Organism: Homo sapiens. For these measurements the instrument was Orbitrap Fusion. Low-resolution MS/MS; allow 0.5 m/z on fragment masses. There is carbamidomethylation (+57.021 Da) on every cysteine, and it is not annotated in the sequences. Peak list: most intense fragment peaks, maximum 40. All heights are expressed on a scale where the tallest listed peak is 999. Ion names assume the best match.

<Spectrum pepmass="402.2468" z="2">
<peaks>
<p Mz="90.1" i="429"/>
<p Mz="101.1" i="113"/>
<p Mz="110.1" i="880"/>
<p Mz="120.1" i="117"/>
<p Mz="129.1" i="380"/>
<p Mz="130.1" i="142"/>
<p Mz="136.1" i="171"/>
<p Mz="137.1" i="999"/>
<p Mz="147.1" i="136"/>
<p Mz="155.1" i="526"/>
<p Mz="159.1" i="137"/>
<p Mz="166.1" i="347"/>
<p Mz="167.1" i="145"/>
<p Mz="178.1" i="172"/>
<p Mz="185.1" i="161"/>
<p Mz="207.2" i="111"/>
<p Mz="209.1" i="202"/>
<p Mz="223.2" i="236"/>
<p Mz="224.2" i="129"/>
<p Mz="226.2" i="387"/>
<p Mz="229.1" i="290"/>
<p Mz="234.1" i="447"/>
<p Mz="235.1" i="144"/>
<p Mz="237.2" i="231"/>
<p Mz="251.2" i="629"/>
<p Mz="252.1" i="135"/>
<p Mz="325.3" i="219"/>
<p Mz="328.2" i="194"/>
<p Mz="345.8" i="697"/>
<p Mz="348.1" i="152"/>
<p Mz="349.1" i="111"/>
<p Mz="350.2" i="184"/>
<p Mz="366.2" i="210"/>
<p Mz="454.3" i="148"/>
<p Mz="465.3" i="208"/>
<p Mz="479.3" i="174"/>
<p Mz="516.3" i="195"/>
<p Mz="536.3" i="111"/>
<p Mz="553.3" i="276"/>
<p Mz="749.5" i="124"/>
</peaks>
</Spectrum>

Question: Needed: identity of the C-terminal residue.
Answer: Lysine, K.

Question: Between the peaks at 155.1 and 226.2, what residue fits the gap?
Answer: The spacing comes out at 71.1. That corresponds to alanine (A), residue mass 71.0.

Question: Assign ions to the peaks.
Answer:
imm H	110.1
y1-18	137.1
y1	155.1
y2-17	209.1
a2	223.2
y2	226.2
b2	251.2
y3	325.3
y6^2+	345.8
b3	350.2
y4	454.3
b4	479.3
y5-17	536.3
y5	553.3

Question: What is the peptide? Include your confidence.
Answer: LHVEVAK[Label:13C(6)15N(2)]
Probability: 99%
Alternative assignments: -

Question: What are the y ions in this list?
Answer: y1, y2, y3, y4, y5 and y6.

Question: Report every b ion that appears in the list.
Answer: b2, b3 and b4.

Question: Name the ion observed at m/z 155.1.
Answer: m/z 155.1, ion y1, the last residue (K), charge 1+.

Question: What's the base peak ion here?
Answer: At m/z 137.1: y1-18, corresponding to the last residue (K), charge 1+ after loss of water.